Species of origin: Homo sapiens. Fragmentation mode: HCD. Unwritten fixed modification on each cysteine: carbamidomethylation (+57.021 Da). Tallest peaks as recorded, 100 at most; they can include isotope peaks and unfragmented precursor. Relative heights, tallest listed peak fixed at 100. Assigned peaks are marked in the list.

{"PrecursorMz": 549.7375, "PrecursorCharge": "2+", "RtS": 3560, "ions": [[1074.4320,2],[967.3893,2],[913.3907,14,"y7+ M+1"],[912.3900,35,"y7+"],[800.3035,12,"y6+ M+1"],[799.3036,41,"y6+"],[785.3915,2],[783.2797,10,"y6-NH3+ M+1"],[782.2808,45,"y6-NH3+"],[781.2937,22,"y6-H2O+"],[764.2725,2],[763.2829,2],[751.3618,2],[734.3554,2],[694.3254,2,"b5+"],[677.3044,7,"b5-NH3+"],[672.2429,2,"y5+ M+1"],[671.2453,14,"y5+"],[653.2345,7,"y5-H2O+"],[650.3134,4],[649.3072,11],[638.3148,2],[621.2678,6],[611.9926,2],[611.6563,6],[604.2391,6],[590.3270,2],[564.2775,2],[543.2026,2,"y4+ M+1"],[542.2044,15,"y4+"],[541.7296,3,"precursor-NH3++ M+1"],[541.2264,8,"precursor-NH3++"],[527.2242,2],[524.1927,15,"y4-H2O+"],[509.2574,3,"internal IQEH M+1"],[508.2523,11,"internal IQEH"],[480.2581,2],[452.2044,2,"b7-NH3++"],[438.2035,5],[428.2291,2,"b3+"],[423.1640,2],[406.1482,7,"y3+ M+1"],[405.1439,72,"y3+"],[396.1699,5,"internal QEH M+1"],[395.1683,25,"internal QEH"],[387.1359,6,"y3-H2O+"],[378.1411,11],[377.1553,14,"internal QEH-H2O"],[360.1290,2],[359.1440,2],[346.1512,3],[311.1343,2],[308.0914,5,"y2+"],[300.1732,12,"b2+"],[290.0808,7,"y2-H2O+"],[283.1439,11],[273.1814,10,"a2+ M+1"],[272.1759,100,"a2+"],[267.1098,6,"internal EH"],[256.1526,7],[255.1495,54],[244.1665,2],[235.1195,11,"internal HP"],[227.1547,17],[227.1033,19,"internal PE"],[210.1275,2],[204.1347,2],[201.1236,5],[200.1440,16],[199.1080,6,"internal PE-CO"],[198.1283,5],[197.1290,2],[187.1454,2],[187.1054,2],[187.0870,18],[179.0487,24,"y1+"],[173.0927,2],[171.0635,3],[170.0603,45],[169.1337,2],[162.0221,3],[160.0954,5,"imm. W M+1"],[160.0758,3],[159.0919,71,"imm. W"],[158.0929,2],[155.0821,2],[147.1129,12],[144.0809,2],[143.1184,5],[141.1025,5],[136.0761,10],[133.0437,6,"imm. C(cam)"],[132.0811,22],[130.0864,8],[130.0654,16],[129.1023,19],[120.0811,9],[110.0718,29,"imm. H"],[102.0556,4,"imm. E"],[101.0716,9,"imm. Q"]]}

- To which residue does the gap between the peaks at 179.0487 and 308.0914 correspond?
  They sit 129.0427 apart, and that matches glutamate (E) (residue mass 129.0426).

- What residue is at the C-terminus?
  Cysteine (C)

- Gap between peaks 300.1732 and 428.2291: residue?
  Gap: 128.0559 | Match: glutamine (Q) | Residue mass: 128.0586

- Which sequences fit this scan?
  1) WIQEHPEC [99%]

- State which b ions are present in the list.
  b2, b3 and b5.

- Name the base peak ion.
  Ion a2+ is the peak at m/z 272.1759: the first 2 residues (WI), charge 1+, minus CO.